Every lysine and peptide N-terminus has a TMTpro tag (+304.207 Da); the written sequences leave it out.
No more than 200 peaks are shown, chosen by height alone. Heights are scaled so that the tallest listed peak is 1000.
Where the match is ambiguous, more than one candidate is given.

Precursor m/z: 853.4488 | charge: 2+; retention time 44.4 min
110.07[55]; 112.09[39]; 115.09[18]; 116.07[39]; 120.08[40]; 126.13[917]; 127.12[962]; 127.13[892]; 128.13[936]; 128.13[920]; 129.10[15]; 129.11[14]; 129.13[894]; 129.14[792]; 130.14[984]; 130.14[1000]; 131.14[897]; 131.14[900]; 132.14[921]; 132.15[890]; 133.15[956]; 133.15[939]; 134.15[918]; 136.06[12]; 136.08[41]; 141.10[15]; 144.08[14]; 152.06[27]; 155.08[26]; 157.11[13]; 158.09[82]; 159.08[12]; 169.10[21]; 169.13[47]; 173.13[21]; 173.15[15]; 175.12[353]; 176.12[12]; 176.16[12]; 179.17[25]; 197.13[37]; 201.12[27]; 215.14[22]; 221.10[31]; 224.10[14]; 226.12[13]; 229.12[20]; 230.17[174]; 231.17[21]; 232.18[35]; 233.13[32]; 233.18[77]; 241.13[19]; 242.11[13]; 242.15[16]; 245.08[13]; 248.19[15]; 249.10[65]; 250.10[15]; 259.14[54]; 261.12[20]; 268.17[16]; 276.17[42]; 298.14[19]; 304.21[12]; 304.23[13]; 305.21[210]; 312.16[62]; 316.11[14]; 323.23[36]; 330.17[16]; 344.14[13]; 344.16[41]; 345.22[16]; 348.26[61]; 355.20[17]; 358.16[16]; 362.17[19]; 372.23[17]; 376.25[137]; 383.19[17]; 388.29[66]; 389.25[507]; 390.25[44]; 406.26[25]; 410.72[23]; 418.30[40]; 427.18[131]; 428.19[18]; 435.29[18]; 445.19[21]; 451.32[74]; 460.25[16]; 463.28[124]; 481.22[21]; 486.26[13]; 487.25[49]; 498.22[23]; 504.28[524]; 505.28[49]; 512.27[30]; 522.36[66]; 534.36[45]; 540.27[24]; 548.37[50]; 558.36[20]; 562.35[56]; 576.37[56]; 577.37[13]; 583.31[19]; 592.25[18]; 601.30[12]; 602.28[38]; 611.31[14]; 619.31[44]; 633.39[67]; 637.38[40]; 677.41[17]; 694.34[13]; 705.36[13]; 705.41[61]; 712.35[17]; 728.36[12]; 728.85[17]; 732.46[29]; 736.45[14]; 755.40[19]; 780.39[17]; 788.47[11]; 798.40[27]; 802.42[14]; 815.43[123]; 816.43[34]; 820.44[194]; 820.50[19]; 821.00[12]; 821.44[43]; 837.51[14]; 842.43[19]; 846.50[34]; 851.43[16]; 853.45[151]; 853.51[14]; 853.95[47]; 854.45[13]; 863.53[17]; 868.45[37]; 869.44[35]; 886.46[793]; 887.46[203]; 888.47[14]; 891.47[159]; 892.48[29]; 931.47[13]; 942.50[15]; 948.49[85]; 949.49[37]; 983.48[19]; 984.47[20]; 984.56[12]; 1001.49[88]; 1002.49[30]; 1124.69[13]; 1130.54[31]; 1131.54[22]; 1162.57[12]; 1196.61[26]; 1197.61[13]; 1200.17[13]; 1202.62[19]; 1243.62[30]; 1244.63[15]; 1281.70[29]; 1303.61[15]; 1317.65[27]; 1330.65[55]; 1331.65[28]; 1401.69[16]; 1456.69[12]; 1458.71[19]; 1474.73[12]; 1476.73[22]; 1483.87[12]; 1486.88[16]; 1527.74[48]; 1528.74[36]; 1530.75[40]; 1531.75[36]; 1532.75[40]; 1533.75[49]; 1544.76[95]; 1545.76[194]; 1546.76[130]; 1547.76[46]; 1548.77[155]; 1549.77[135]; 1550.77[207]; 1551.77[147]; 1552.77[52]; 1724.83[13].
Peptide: ASLEDAPVDDLTR
Probability correct: 99%
PTMs: only the fixed ones; Molecular formula: C66[13C]7H121N17[15N]2O27; Precursor mass error: -1.4 ppm; Backbone bonds with an ion: 11 of 12; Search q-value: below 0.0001; Organism: Homo sapiens
Identified fragments: 175.12 = y1, 276.17 = y2, 389.25 = y3, 504.28 = y4, 619.31 = y5, 815.43 = y7, 886.46 = y8, 1001.49 = y9, 1130.54 = y10, 1243.62 = y11, 1330.65 = y12, 376.25 = b1, 463.28 = b2, 576.37 = b3, 705.41 = b4, 820.44 = b5, 891.47 = b6, 1202.62 = b9, 1317.65 = b10, 157.11 = y1-H2O, 158.09 = y1-NH3, 259.14 = y2-NH3, 372.23 = y3-NH3, 486.26 = y4-H2O, 487.25 = y4-NH3, 601.30 = y5-H2O, 602.28 = y5-NH3, 798.40 = y7-NH3, 868.45 = y8-H2O, 869.44 = y8-NH3, 983.48 = y9-H2O, 984.47 = y9-NH3, 558.36 = b3-H2O, 802.42 = b5-H2O, 348.26 = a1, 435.29 = a2, 548.37 = a3, 677.41 = a4, 853.45 = parent++, 141.10 = internal-AP-CO, 169.10 = internal-AP, 169.13 = internal-PV-CO, 173.13 = internal-SL-CO, 197.13 = internal-PV, 201.12 = internal-SL, 215.14 = internal-LT, 229.12 = internal-DL, 245.08 = internal-ED, 268.17 = internal-APV, 312.16 = internal-PVD, 316.11 = internal-EDA, 330.17 = internal-SLE, 344.14 = internal-DDL, 358.16 = internal-LED, 383.19 = internal-DAPV, 427.18 = internal-PVDD, 445.19 = internal-SLED, 540.27 = internal-PVDDL, 112.09 = imm R-NH3, 129.11 = imm R, 305.21 = intact tag, 126.13 = reporter ion, 127.12 = reporter ion, 127.13 = reporter ion, 128.13 = reporter ion, 128.13 = reporter ion, 129.13 = reporter ion, 129.14 = reporter ion, 130.14 = reporter ion, 130.14 = reporter ion, 131.14 = reporter ion, 131.14 = reporter ion, 132.14 = reporter ion, 132.15 = reporter ion, 133.15 = reporter ion, 133.15 = reporter ion, 134.15 = reporter ion, 176.12 = y1 M+1, 390.25 = y3 M+1, 428.19 = internal-PVDD M+1, 505.28 = y4 M+1, 577.37 = b3 M+1, 816.43 = y7 M+1, 821.44 = b5 M+1, 853.95 = parent++ M+1, 854.45 = parent++ M+2, 887.46 = y8 M+1, 888.47 = y8 M+2, 892.48 = b6 M+1, 1002.49 = y9 M+1, 1131.54 = y10 M+1, 1331.65 = y12 M+1

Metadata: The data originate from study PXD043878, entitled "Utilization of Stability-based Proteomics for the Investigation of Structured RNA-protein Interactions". Species sampled: Homo sapiens. Enzyme: trypsin. The peptide ions were fragmented by HCD; the mass spectrometer was Orbitrap Exploris 480.